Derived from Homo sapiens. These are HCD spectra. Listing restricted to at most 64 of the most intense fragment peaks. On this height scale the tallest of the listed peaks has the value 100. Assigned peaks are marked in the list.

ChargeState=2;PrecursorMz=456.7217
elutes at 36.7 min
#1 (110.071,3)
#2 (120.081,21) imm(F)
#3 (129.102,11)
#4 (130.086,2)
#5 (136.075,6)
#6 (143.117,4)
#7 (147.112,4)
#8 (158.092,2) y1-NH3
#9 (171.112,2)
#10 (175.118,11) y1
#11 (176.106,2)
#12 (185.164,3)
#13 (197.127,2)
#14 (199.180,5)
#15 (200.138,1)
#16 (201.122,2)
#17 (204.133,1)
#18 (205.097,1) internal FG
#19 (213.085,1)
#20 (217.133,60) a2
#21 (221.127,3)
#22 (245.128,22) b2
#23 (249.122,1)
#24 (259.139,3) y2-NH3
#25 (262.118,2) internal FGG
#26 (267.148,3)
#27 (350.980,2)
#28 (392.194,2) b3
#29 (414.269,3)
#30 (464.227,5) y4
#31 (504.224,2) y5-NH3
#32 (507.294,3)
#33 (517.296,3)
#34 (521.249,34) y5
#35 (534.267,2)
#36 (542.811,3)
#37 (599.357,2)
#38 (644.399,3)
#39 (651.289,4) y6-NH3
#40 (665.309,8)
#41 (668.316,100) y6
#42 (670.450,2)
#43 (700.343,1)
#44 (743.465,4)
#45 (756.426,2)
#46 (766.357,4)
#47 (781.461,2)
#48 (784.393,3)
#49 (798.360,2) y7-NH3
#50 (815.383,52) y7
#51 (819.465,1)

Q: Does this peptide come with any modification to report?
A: No modification to report.

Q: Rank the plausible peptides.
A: PFFGGMTR (prob. 99%)

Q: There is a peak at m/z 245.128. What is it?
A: mz=245.128; ion=b2; description=the first 2 residues (PF), charge 1+

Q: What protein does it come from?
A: HCLS1-associated protein X-1 (HAX1, O00165), residues 22 to 29.